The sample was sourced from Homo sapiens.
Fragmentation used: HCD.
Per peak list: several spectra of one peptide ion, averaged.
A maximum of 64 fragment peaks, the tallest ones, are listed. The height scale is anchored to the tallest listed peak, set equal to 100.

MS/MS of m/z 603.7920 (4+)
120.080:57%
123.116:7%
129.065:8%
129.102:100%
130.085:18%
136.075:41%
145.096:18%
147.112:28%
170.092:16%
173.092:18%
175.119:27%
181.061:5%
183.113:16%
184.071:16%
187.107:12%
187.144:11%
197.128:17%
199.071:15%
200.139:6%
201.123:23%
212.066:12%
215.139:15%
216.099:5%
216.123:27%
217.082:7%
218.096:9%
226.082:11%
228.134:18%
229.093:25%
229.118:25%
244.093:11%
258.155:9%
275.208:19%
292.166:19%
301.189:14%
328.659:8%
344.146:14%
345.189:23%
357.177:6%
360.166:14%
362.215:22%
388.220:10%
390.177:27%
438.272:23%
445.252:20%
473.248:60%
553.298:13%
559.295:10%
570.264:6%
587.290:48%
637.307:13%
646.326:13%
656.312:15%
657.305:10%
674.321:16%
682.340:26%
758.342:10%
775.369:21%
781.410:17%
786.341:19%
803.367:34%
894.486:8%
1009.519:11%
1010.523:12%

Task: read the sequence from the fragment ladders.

Converting the precursor at m/z 603.7920 (4+) to neutral mass gives 2411.139 Da.

Series: y; read from: C-terminus; start: water plus a proton (19.018):
y1 147.112: +128.094 = K
y2 275.208: +128.096 = K
y3 438.272: +163.064 = Y
y4 553.298: +115.026 = D
y5 682.340: +129.042 = E
y6 781.410: +99.070 = V
y7 894.486: +113.076 = L/I
y8 1009.519: +115.033 = D
Taking the last y ion from MH+ leaves 1402.63 = a gap of unknown composition

The b series is read from the N-terminus and starts from a proton (1.007):
b2 258.155: +257.148 = perhaps E + K, or R + T (order unknown)
b3 345.189: +87.034 = S
b4 473.248: +128.059 = Q
b5 587.290: +114.042 = N
b6 674.321: +87.031 = S
b7 803.367: +129.046 = E

Given the precursor mass, the b ion at 803.367 and the y ion at 1009.519 break bonds that are 600.27 apart: a gap of unknown composition

Putting the steps together: <257.148>SQNSE<600.27>DLVEDYKK. This is not a full sequence. Each L may be isoleucine.

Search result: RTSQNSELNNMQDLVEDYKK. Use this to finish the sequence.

257.148 Da is RT, whose residues add up to 257.149.
600.27 Da is LNNMQ, whose residues add up to 600.269.
Peptide mass: 2411.139 Da (calculated).

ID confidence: 0.99
Assigned peaks: 147.11 -> y1; 275.21 -> y2; 438.27 -> y3; 553.30 -> y4; 682.34 -> y5; 781.41 -> y6; 894.49 -> y7; 1009.52 -> y8; 258.16 -> b2; 345.19 -> b3; 473.25 -> b4; 587.29 -> b5; 674.32 -> b6; 803.37 -> b7; 129.10 -> y1-18; 130.09 -> y1-17; 570.26 -> b5-17; 656.31 -> b6-18; 328.66 -> b6-18(2+); 786.34 -> b7-17; 445.25 -> a4; 559.30 -> a5; 646.33 -> a6; 775.37 -> a7; 344.15 -> VED internal; 357.18 -> ELN internal; 136.08 -> immonium Y; 657.31 -> b6-18 isotope; 1010.52 -> y8 isotope